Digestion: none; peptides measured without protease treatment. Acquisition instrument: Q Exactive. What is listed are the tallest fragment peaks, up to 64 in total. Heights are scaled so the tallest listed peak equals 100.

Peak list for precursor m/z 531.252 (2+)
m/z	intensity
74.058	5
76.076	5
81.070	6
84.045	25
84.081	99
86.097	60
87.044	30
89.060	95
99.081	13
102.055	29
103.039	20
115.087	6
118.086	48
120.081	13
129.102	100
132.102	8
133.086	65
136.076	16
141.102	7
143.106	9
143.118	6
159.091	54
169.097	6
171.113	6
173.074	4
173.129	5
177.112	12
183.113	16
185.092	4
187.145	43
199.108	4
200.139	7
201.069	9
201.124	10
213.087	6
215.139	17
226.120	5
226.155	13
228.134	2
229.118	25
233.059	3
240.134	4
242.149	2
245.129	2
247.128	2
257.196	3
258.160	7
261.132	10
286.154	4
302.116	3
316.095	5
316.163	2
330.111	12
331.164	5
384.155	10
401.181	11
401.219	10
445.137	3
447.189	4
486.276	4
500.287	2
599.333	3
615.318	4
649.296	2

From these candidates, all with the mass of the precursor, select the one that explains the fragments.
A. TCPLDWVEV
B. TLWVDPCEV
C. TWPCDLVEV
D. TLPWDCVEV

Answer: B

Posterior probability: 99%
Fragment assignments:
- 84.045: Imm-E-H2O
- 86.097: Imm-L/I
- 102.055: Imm-E
- 118.086: y1
- 159.091: Imm-W
- 187.145: a2
- 215.139: b2
- 229.118: y2-H2O
- 247.128: y2
- 316.095: int(DPC)
- 330.111: int(PCE)
- 401.181: int(WVD)
- 401.219: b3
- 445.137: int(DPCE)
- 447.189: y4
- 500.287: b4
- 615.318: b5